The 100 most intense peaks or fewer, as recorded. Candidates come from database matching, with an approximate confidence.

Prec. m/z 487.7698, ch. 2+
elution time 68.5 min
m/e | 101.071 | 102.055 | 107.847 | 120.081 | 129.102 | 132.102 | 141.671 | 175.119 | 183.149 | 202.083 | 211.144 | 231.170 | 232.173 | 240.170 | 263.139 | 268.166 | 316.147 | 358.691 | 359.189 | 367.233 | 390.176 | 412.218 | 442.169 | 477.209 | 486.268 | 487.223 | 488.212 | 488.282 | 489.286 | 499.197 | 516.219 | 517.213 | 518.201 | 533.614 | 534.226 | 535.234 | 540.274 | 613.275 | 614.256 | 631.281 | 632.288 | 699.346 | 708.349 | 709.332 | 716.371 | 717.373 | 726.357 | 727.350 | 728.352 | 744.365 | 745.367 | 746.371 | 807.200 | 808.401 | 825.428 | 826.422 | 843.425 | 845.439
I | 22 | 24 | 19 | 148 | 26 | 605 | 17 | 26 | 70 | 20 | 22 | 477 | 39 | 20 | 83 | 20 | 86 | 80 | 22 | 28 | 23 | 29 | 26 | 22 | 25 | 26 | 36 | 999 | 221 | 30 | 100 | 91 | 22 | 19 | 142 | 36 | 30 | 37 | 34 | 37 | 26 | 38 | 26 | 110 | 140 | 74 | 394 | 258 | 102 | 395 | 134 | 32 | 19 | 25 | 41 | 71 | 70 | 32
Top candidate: FGQGSGPIVL
Probability correct: 0.99
Molecular formula: C45H71N11O13; Calculated monoisotopic mass: 973.5233 Da; Precursor mass error: +1.8 ppm; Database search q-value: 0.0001; Taxon: Homo sapiens; Precursor neutral mass: 973.525 Da; Termini: one end was not made by the enzyme
Assignments:
- y1, 132.102
- y2, 231.170
- b4, 390.176
- b5, 477.209
- b6, 534.226
- b7, 631.281
- b8, 744.365
- b9, 843.425
- b6-H2O, 516.219
- b6-NH3, 517.213
- b7-H2O, 613.275
- b7-NH3, 614.256
- b8-H2O, 726.357
- b8-NH3, 727.350
- b9-H2O, 825.428
- b9-NH3, 826.422
- a8, 716.371
- int(PI-CO), 183.149
- int(GSG), 202.083
- int(PI), 211.144
- int(GPI), 268.166
- int(GPIV), 367.233
- Imm-Q, 101.071
- Imm-F, 120.081
- y2 13C, 232.173
- b6 13C, 535.234
- b7 13C, 632.288
- a8 13C, 717.373
- b8-NH3 13C, 728.352
- b8 13C, 745.367
- b8 13C2, 746.371

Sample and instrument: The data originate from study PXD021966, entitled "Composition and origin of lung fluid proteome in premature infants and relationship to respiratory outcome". The biological source of the sample is Homo sapiens. Global proteomics of tracheal aspirate and plasma from intubated extremely premature infants with lung injury, to find the composition and origin of lung fluid proteins and candidate biomarkers of later respiratory outcome. This deposit contains tracheal aspirate and plasma runs from different infants. The sample: material: tracheal aspirate; clinical group: intubated premature infant with lung injury. The digest was prepared with trypsin. Instrument and fragmentation method: Q Exactive, HCD.